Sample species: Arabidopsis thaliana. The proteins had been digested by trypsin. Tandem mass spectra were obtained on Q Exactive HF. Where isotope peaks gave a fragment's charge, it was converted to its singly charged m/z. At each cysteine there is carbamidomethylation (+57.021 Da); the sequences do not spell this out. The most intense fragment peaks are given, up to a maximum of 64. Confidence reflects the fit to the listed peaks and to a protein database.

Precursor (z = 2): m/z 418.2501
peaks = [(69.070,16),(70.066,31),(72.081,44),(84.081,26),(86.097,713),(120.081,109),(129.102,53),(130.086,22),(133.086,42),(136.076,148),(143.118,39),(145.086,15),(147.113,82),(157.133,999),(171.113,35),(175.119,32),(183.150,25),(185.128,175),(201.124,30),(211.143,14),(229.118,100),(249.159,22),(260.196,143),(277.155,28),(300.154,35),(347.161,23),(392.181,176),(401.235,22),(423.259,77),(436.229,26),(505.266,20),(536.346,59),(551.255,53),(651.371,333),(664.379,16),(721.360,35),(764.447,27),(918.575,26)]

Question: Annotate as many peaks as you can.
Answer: 147.11 y1, 260.20 y2, 423.26 y3, 536.35 y4, 651.37 y5, 764.45 y6, 185.13 b2, 300.15 b3, 129.10 y1-H2O, 130.09 y1-NH3, 157.13 a2, 201.12 int ID-CO, 229.12 int ID, 249.16 int LY-CO, 277.16 int LY, 392.18 int DLY, 505.27 int IDLY, 84.08 immonium K-NH3, 86.10 immonium L/I, 136.08 immonium Y

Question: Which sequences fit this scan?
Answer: AIDLYLK
Probability correct: 98%
Alternatives: none in contention

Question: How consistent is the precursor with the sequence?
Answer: With a calculated m/z of 418.2498, the error comes to +0.6 ppm.